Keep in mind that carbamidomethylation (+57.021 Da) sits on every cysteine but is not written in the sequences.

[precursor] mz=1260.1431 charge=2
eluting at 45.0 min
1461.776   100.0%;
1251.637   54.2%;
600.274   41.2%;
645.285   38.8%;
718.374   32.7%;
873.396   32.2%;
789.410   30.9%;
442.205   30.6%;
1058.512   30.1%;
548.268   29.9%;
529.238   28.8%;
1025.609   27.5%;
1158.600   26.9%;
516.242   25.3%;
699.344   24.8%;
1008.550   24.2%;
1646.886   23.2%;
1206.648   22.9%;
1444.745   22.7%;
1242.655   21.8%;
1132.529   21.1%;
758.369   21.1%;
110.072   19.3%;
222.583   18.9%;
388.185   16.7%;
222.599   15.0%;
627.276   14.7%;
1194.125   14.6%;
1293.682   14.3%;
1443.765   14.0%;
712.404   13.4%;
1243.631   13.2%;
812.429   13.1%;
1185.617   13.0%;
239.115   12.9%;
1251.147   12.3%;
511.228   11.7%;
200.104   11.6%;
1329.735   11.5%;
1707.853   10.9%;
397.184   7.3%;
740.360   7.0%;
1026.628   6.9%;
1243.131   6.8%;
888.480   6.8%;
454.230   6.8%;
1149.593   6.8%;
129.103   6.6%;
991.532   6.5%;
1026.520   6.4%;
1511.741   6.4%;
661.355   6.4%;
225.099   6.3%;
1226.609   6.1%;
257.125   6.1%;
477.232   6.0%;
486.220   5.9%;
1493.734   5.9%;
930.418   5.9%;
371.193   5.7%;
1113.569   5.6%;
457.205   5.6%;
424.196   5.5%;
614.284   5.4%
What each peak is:
110.07: imm(H)
200.10: AQ internal
225.10: SH internal
239.12: HT internal
257.13: QQ internal
371.19: QEL internal
388.19: b4
397.18: ASHT internal
424.20: y4-H2O
442.21: y4
454.23: PASPT internal
457.21: AQQE internal
486.22: QELD internal
511.23: y5-H2O
516.24: b5
529.24: y5
600.27: y6
627.28: b6-H2O
645.29: b6
699.34: y7
740.36: b7-H2O
758.37: b7
812.43: y8
873.40: b8
930.42: b9
991.53: y10-NH3
1008.55: y10
1058.51: b10
1149.59: b23-H2O^2+
1158.60: b23^2+
1194.13: b24^2+
1206.65: y12
1226.61: b12
1251.15: precursor-H2O^2+
1251.64: precursor-NH3^2+
1293.68: y13
1443.77: y15-H2O
1444.75: y15-NH3
1461.78: y15
1493.73: b15-H2O
1511.74: b15
1646.89: y17
1707.85: b17
Sequence: STAQQELDGKPASPTPVIVASHTAN - 0.99
Modifications: none | Share of listed intensity explained: 73% | From protein: Coatomer subunit beta' (COPB2, P35606) | Position in protein: 847-871 | Measured neutral mass: 2518.272 Da | Order not fixed by the main ion series: S1-Q4, P11-A12, P14-T15, P16-V17, H22-T23

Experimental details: The biological source of the sample is Homo sapiens. Conditions of this sample: material: bladder tissue; method: LC-MS/MS, Q Exactive HF. For these spectra the fragmentation method was HCD.